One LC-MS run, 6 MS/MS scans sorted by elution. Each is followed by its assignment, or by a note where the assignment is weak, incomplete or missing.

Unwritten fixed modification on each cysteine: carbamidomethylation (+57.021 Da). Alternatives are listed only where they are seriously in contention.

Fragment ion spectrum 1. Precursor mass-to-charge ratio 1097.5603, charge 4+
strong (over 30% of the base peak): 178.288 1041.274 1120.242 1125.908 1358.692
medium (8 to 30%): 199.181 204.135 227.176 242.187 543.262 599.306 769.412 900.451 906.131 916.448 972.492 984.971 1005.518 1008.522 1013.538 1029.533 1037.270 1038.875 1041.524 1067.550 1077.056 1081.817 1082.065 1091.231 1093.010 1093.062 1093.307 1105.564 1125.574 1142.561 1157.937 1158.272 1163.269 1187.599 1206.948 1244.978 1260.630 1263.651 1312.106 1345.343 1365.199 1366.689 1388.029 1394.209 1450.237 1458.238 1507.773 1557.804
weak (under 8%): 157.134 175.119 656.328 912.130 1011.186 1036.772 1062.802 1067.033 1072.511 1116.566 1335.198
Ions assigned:
mz,ion
175.12,y1
1008.52,y18^2
1077.06,y19^2
1105.56,y20^2
1260.63,y22^2
1358.69,y24^2
906.13,y24^3
1394.21,y25^2
972.49,y26^3
1507.77,y27^2
1005.52,y27^3
1067.55,y29^3
1091.23,y30^3
1120.24,y31^3
1157.94,y32^3
1206.95,y33^3
1263.65,y35^3
227.18,b2
599.31,b5
656.33,b6
769.41,b7
916.45,b8
1029.53,b9
1116.57,b10
1187.60,b11
1458.24,b27^2
199.18,a2
1093.06,prec-H2O^4
1093.31,prec-NH3^4
1158.27,y32^3 iso1
Rank 1: ILQDEGLM[Oxidation]ISASVVQAPVFYGHAQMVNFEALRPLAAEEAR
Conf.: good
Share of listed intensity explained: 49%; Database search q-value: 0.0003; Order not fixed by the main ion series: Q3-E5, S12-V13, P17-V18, F19-Y20, A23-N27, F28-A39

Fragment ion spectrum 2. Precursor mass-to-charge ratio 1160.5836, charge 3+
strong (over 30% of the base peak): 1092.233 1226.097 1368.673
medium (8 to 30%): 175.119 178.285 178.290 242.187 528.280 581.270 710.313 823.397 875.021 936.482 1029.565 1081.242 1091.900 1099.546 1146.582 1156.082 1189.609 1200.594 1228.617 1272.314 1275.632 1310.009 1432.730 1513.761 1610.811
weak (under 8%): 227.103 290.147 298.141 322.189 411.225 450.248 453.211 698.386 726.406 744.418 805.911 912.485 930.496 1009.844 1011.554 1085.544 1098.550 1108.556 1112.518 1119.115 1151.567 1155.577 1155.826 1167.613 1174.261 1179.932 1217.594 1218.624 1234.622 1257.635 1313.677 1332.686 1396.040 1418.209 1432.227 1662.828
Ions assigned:
mz,ion
1226.10,y23^2
1275.63,y24^2
1368.67,y25^2
1418.21,y26^2
744.42,b7
930.50,b8
1029.57,b9
1217.59,y23-NH3^2
726.41,b7-H2O
912.49,b8-H2O
1011.55,b9-H2O
Rank 1: TLLESTVWVPGTAAQGEAVVEDSALDLQHWEK
Conf.: tentative

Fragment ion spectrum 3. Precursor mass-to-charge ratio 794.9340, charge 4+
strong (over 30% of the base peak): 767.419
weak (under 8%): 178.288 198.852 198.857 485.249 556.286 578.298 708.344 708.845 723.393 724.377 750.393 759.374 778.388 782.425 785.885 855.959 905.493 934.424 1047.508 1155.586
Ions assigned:
mz,ion
1155.59,y12
578.30,y12^2
Rank 1: IVPGLTMAALSFGHLPAVFVPSGPMASGLPNK
Conf.: tentative

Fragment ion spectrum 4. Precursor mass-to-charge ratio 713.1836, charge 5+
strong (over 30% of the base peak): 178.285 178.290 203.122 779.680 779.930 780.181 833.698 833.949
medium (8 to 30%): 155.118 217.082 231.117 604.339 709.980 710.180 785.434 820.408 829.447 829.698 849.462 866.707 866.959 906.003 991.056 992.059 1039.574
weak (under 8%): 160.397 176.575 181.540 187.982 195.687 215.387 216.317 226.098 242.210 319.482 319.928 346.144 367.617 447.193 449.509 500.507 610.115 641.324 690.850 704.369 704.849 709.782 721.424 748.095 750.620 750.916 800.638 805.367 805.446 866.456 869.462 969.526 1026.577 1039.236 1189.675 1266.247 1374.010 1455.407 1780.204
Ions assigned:
mz,ion
1189.68,y9
785.43,y13^2
849.46,y14^2
906.00,y15^2
604.34,y15^3
991.06,y17^2
1026.58,y18^2
1039.24,y28^3
231.12,b2
346.14,b3
447.19,b4
203.12,a2
709.78,prec-NH3^5
709.98,prec-NH3^5 iso1
710.18,prec-NH3^5 iso2
1039.57,y28^3 iso1
Rank 1: VMDTPLTLSHAVNMAGLIQATAHWLLTERPFK
Conf.: good
Share of listed intensity explained: 24%; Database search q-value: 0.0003; Order not fixed by the main ion series: V1-M2, P5-M14, G16-L17, A20-H23, W24-K32

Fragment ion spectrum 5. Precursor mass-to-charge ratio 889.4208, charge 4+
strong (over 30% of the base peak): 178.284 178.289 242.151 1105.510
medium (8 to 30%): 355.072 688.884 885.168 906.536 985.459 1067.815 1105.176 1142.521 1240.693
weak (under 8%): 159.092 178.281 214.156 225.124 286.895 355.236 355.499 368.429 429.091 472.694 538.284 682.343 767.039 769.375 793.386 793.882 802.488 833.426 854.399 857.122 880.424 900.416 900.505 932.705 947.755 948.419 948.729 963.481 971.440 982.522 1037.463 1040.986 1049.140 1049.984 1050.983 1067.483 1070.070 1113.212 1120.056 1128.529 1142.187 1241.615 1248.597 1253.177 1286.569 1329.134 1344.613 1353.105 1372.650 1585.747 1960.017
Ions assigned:
mz,ion
682.34,y6
769.38,y7
900.42,y8
1128.53,y10
1241.62,y11
1372.65,y12
985.46,y17^2
1049.98,y18^2
1286.57,y22^2
1067.48,y28^3
1105.18,y29^3
242.15,b2
355.24,b3
1585.75,b14
793.39,b14^2
225.12,b2-NH3
214.16,a2
885.17,prec-NH3^4
159.09,immonium W
1105.51,y29^3 iso1
Rank 1: LQLGGVFHMATDWEPYAEHMLEVMSSIDGYK
Conf.: good
Share of listed intensity explained: 40%; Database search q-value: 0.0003; Order not fixed by the main ion series: L1-Q2, G4-M9, A10-W13, P15-H19, E22-V23, S26-K31

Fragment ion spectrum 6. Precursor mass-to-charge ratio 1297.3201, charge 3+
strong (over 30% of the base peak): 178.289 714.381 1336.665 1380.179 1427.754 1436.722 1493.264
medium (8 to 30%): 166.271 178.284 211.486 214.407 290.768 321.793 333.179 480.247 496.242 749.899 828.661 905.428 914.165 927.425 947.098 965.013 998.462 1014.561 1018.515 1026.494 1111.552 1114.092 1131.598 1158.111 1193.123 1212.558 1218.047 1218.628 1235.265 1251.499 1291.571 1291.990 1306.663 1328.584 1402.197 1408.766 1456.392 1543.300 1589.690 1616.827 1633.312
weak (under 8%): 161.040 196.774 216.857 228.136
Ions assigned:
mz,ion
1408.77,y15
1114.09,y22^2
1193.12,y24^2
1336.67,y27^2
1380.18,y28^2
1436.72,y29^2
1493.26,y30^2
905.43,b8
1018.52,b9
1131.60,b10
1218.63,b11
228.14,int. LGG
Rank 1: ELVSDDFVLLSGDDASALDFMQLGGHGVISVTANVAAR
Conf.: tentative

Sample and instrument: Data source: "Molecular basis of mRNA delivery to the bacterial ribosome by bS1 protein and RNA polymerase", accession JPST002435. Organism(s): Escherichia coli. The sample: fraction: peptide SEC fraction 5. Digestion enzyme: trypsin. Note that the data were acquired on Orbitrap Fusion Lumos with HCD fragmentation.